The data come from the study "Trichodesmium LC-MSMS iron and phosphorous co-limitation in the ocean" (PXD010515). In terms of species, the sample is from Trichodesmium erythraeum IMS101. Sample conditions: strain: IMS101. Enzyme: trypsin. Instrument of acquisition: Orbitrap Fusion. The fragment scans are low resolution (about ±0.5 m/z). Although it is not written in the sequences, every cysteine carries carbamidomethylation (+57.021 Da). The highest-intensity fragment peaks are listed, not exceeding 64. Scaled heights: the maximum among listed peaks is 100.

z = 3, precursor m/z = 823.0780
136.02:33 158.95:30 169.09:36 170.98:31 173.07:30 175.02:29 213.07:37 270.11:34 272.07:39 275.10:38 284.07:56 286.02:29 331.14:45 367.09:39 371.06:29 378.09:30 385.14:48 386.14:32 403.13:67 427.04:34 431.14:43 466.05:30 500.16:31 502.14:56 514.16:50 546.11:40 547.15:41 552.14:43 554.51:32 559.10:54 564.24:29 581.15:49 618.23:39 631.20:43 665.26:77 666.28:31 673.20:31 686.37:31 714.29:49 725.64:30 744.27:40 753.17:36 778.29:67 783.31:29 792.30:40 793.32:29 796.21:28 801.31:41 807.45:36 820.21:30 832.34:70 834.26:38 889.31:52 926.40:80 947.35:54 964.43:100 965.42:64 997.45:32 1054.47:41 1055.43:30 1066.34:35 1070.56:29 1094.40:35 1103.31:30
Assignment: LGVDEWQQM(+15.99)LSSLGELYVQGAK (confident, 99%)
Mods: oxidation on M9; Calculated monoisotopic mass: 2466.2101 Da; Error: +0.8 ppm; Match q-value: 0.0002; Species: Trichodesmium erythraeum; Order not fixed by the main ion series: L1-G2, W6-Q7, Q8-M9, L10-L13, G14-E15, G20-K22
Marked peaks: [(136.02, "Y immonium"), (158.95, "W immonium"), (170.98, "b2"), (270.11, "b3"), (275.10, "y3"), (367.09, "b4-H2O"), (385.14, "b4"), (403.13, "y4"), (502.14, "y5"), (514.16, "b5"), (665.26, "y6"), (666.28, "y6 isotope"), (778.29, "y7"), (820.21, "y15++"), (964.43, "y9"), (965.42, "y9 isotope"), (1103.31, "b9")]